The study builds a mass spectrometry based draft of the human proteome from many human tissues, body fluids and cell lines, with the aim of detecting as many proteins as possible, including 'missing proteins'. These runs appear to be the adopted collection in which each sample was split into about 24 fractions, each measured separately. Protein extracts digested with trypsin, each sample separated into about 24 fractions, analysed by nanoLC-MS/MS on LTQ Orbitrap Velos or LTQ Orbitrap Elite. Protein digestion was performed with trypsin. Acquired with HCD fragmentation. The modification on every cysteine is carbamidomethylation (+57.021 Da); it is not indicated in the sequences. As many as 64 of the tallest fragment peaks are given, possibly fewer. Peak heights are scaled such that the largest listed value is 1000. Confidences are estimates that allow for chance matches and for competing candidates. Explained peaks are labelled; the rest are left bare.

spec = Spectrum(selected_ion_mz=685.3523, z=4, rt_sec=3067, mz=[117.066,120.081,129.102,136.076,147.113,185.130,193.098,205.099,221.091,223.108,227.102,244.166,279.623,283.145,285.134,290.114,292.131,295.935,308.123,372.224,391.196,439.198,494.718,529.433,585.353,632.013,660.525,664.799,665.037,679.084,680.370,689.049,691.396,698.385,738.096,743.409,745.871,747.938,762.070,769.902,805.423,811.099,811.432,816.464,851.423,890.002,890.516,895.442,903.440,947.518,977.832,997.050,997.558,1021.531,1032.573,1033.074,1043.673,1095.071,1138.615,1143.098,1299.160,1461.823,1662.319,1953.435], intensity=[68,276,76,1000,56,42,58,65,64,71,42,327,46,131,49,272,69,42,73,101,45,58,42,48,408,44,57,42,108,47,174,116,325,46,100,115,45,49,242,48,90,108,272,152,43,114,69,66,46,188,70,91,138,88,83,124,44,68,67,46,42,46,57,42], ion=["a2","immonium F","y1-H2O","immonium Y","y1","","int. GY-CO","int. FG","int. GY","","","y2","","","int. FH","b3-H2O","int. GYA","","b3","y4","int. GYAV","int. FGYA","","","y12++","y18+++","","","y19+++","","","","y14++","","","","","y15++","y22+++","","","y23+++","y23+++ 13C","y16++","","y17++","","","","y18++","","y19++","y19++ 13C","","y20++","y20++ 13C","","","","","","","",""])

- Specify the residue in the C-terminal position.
  That is lysine (K).

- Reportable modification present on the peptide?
  No.

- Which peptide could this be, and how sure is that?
  GSYFGYAVDFHIPDARTASVLVGAPK
Probability correct: 99%
Could also be: -

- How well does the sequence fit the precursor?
  Since the calculated m/z is 685.3539, the error works out to -2.3 ppm.

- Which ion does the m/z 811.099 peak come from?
  The ion at m/z 811.099 is y23+++, corresponding to the last 23 residues (FGYAVDFHIPDARTASVLVGAPK), charge 3+.